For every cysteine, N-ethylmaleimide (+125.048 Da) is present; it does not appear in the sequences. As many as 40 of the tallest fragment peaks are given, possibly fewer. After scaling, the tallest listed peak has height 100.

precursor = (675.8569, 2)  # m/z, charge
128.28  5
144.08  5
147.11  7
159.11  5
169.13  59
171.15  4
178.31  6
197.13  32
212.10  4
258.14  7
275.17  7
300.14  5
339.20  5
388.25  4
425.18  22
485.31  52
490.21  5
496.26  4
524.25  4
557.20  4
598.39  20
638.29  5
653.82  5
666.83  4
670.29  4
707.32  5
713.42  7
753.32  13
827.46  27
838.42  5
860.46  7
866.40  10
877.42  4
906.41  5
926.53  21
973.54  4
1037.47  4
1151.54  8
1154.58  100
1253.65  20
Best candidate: PVCVNDLPLQK [99%]
Modified residues: only the fixed ones | Calculated monoisotopic mass: 1349.7013 Da | Explained intensity: 82% | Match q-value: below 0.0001 | Precursor neutral mass: 1349.699 Da | Stretches of unproven order: none
Ions assigned: 1154.58: y9, 169.13: a2, 485.31: y4, 197.13: b2, 827.46: y7, 425.18: b3, 926.53: y8, 598.39: y5, 1253.65: y10, 753.32: b6, 866.40: b7, 275.17: y2, 147.11: y1, 258.14: y2-NH3, 713.42: y6, 339.20: int PLQ, 638.29: b5, 838.42: a7, 496.26: a4, 388.25: y3, 524.25: b4

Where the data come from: The study's record names Yarrowia lipolytica and Rhodotorula toruloides. Recorded for this sample: strain: IFO0880; material: cells; method: label-free data-dependent acquisition, Orbitrap Fusion Lumos. Enzymatic digestion was performed using trypsin. Fragmentation by HCD.